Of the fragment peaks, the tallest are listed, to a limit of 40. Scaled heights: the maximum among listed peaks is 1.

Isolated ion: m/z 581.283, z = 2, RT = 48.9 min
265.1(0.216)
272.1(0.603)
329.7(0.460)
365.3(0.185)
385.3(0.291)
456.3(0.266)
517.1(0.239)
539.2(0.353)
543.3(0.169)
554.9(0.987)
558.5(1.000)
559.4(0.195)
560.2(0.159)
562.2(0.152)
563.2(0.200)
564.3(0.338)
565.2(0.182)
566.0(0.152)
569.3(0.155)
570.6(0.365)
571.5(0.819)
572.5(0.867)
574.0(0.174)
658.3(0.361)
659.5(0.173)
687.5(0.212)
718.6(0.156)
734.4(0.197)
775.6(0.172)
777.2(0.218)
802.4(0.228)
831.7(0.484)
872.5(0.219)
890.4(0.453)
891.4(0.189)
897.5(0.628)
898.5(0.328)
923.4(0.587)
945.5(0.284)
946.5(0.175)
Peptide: YTYDYAIPR (0.99)
PTMs: none | Molecular formula: C55H76N12O16 | Theoretical neutral mass: 1160.5502 Da | Cleavages seen: 6 of 8 | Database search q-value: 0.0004 | Precursor neutral mass: 1160.551 Da | Order not shown by the fragments: Y1-T2, P8-R9
Peaks accounted for: {"272.1": "y2", "385.3": "y3", "456.3": "y4", "734.4": "y6", "897.5": "y7", "265.1": "b2", "543.3": "b4", "777.2": "b6", "890.4": "b7", "872.5": "b7-18", "572.5": "precursor-18^2", "891.4": "b7 13C", "898.5": "y7 13C"}

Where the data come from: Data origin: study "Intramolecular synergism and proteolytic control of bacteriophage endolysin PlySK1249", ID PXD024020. Species listed for the study: Streptococcus agalactiae FSL S3-026 and Streptococcus dysgalactiae subsp. equisimilis SK1249. The study examines how the multidomain architecture of the Streptococcus dysgalactiae phage endolysin PlySK1249 (amidase, LysM binding and CHAP endopeptidase domains) contributes to lysis and how host cell wall proteases cleave it. LC-MS/MS was used for three purposes: peptidoglycan digests from the full enzyme and truncated constructs, gel bands of proteolysed endolysin, and size-exclusion fractions of a cell wall protein extract, to identify the proteases. Peptides were produced with trypsin as the protease. Fragment masses are of low resolution, good to about 0.5 m/z.